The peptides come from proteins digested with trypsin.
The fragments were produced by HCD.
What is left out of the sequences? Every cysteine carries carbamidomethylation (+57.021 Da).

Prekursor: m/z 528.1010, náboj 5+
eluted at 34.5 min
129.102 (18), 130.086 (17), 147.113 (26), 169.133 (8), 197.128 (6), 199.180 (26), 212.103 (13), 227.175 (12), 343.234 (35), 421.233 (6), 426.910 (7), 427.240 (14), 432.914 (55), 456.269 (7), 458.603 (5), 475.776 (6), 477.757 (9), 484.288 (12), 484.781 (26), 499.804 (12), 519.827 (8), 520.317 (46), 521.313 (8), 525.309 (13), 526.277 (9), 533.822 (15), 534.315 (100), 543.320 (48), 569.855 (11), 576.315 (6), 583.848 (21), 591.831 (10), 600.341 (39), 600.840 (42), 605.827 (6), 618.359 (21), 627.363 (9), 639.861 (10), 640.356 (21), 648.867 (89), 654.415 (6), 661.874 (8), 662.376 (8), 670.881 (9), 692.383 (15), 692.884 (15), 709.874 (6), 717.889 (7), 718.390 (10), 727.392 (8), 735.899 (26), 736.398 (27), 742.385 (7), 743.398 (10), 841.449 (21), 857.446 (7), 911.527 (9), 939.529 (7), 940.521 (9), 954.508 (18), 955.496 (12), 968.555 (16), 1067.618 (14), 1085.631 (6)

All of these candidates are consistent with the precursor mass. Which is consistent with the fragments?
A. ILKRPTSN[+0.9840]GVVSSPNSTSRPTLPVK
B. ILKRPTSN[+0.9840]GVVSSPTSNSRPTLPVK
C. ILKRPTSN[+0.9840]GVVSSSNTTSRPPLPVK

Selected: A, ILKRPTSN[+0.9840]GVVSSPNSTSRPTLPVK. Matching b and y ions: 21 for A, 18 for B and 16 for C.

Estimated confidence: secure
Ion assignments: y1 (147.113), y3 (343.234), y6 (654.415), y9++ (499.804), y10 (1085.631), y10++ (543.320), y11++ (600.341), y12++ (648.867), y12+++ (432.914), y13++ (692.383), y14++ (735.899), b2 (227.175), b8 (911.527), b8++ (456.269), b9 (968.555), b9++ (484.781), b10 (1067.618), b10++ (534.315), b11++ (583.848), b12++ (627.363), b13++ (670.881), y1-H2O (129.102), y1-NH3 (130.086), y11-NH3++ (591.831), y12-H2O++ (639.861), y12-NH3++ (640.356), y14-NH3++ (727.392), y19-H2O++ (955.496), b3-H2O++ (169.133), b9-H2O++ (475.776), b10-H2O++ (525.309), b12-H2O++ (618.359), b13-H2O++ (661.874), a2 (199.180), internal PV (197.128), internal PN (212.103), y11++ isotope (600.840), b13-H2O++ isotope (662.376), y13++ isotope (692.884), y14++ isotope (736.398)